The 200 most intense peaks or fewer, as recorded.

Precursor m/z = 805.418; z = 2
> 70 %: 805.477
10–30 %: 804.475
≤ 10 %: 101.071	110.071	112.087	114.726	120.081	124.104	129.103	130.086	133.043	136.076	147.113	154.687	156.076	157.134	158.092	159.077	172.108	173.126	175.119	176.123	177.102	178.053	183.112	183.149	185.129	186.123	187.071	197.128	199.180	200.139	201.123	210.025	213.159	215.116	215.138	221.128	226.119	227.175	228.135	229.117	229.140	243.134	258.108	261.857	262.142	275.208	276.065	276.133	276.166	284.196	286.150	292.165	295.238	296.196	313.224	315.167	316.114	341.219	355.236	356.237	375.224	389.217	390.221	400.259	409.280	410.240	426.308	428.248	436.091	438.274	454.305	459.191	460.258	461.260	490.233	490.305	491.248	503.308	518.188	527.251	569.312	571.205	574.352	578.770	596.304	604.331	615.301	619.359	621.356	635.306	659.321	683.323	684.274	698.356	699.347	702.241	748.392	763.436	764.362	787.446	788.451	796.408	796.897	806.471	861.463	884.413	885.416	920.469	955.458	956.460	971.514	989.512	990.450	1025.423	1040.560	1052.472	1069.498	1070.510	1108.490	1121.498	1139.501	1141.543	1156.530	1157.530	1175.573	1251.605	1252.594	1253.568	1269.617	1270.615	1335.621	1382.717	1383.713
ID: GGLILSNAGEEMYKK (0.99)
Elemental formula: C70H116N18O23S
Calculated monoisotopic mass: 1608.8181 Da
Explained intensity: 31%
Bonds covered: 12 of 14
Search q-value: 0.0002
Source protein: Serine hydroxymethyltransferase 1 (glyA1, Q9KTG1)
Residues: 236-250
Species: Vibrio cholerae
Ion assignments: y1-H2O 129.103, y1-NH3 130.086, imm Y 136.076, y1 147.113, GE-CO internal 159.077, LS-H2O internal 183.112, GE internal 187.071, LI-CO internal 199.180, a3 200.139, LS internal 201.123, LI internal 227.175, b3 228.135, b3 13C 229.140, AGE internal 258.108, y2 275.208, GLI internal 284.196, YK internal 292.165, a4 313.224, LSN internal 315.167, GEE internal 316.114, b4 341.219, a5 426.308, ILSN internal 428.248, y3 438.274, b5 454.305, y4 569.312, y10++ 578.770, y11++ 635.306, y5 698.356, y13++ 748.392, precursor-H2O++ 796.408, precursor-NH3++ 796.897, y7 884.413, y7 13C 885.416, y8 955.458, y8 13C 956.460, y9-NH3 1052.472, y9 1069.498, y9 13C 1070.510, y10-NH3 1139.501, y10 1156.530, y10 13C 1157.530, y11-H2O 1251.605, y11-NH3 1252.594, y11 1269.617, y11 13C 1270.615, b13 1335.621

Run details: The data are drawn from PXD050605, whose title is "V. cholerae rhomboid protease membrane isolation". This sample is of Vibrio cholerae O1 biovar El Tor str. N16961 origin. The sample: strain: N16961; material: membrane fraction; fraction: gel band 10. The protein sample was treated with trypsin for digestion. Tandem mass spectra were obtained on Orbitrap Fusion Lumos.